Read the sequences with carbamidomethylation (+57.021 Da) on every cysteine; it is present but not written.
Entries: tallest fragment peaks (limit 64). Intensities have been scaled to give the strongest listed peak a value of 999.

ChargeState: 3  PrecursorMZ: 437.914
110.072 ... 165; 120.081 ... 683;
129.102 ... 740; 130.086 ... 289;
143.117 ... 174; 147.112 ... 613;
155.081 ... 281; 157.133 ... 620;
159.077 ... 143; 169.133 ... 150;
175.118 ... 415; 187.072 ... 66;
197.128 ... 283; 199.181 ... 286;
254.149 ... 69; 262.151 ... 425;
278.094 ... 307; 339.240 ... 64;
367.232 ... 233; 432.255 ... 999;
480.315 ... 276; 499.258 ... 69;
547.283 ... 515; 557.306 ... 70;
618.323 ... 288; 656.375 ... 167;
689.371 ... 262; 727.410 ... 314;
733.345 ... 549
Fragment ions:
y1: 175.12
y2: 262.15
y4: 432.26
y5: 547.28
y6: 618.32
y7: 733.35
b5: 480.32
a2: 199.18
internal-GPV: 254.15
internal-LGPV: 367.23
Call: ILGPVVDADGISR (high, 99%)
PTMs: none
Calculated monoisotopic mass: 1310.7194 Da
Matched intensity: 43%
Bonds covered: 7 of 12
From protein: Toluene tolerance protein (ttg2D, Q88P91)
Location: 62-74
Taxon: Pseudomonas putida
Residues the ladder does not order: I1-V5, G10-I11

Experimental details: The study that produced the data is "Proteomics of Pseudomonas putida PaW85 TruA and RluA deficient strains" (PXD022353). This sample is of Pseudomonas putida KT2440 origin. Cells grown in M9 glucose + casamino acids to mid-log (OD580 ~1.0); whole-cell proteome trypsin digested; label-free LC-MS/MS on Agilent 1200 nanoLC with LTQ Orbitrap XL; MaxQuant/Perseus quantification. Sample conditions: strain: PaW85 (KT2440 isogenic); material: whole cells; genotype: truA deletion; medium: M9 glucose + casamino acids; time: mid-log phase. The peptides result from digestion with trypsin. Acquisition instrument: LTQ Orbitrap XL.